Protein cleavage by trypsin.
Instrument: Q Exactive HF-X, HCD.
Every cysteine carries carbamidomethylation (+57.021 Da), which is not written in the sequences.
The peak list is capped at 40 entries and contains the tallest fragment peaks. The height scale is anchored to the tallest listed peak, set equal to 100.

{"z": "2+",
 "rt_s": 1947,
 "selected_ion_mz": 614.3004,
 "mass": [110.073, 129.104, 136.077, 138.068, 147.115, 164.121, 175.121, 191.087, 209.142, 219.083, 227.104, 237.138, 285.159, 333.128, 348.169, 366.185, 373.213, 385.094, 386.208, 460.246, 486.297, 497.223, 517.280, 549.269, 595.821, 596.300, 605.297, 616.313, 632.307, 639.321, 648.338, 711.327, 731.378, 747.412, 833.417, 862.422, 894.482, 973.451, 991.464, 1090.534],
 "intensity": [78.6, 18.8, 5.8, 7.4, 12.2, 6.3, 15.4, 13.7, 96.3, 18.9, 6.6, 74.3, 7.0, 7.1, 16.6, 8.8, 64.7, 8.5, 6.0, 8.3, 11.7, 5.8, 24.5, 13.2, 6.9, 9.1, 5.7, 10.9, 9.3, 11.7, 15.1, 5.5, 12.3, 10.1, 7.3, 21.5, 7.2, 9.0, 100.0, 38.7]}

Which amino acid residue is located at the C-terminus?
R, arginine.

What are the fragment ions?
m/z 110.073: imm H
m/z 175.121: y1
m/z 209.142: a2
m/z 237.138: b2
m/z 348.169: b3-H2O
m/z 366.185: b3
m/z 497.223: b4
m/z 517.280: y4
m/z 596.300: b5
m/z 605.297: precursor-H2O^2+
m/z 632.307: y5
m/z 711.327: b6
m/z 731.378: y6
m/z 862.422: y7
m/z 973.451: y8-H2O
m/z 991.464: y8
m/z 1090.534: y9

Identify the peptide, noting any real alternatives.
HVEMVDVNER [firm]